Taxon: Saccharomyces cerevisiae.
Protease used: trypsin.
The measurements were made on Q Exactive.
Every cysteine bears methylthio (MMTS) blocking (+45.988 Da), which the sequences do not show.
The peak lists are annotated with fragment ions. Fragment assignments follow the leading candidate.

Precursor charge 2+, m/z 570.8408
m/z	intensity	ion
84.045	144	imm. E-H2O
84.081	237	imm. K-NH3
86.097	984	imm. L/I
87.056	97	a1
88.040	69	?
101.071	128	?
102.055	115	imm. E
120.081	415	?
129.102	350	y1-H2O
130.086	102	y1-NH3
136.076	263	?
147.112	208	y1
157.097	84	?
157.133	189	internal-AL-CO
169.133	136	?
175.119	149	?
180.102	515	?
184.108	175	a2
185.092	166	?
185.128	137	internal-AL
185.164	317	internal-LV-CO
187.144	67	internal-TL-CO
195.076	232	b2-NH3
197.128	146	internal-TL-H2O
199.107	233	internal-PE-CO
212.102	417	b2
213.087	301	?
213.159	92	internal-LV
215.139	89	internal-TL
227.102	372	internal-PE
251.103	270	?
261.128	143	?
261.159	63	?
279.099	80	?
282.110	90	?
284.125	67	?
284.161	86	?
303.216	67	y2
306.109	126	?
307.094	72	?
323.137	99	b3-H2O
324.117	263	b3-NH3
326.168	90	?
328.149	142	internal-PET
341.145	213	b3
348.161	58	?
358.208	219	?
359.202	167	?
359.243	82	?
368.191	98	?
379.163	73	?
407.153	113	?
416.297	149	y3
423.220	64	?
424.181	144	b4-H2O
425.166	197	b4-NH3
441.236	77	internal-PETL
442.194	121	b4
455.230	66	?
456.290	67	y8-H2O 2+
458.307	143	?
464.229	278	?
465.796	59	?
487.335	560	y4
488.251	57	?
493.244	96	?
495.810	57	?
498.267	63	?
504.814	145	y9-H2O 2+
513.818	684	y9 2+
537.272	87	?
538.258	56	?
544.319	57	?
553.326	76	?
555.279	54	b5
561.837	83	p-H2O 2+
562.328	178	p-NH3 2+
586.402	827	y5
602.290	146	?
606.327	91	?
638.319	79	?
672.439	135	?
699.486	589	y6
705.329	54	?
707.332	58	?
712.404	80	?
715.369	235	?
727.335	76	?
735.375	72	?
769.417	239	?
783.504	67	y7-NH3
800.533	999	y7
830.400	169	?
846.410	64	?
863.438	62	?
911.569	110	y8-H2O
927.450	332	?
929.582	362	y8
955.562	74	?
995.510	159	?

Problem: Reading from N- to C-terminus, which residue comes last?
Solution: Lysine, symbol K.

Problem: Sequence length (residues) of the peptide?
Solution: A total of 10 residues.

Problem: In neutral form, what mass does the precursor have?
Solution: Using (m/z − 1.00728) × 2, the mass is 1139.667 Da.

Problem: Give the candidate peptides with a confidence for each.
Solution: NPETLVALRK
Est. probability: 0.99

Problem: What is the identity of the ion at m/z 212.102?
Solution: The identity of the m/z 212.102 peak is b2: the first 2 residues (NP), charge 1+.

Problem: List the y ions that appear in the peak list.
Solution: y1, y2, y3, y4, y5, y6, y7, y8 and y9.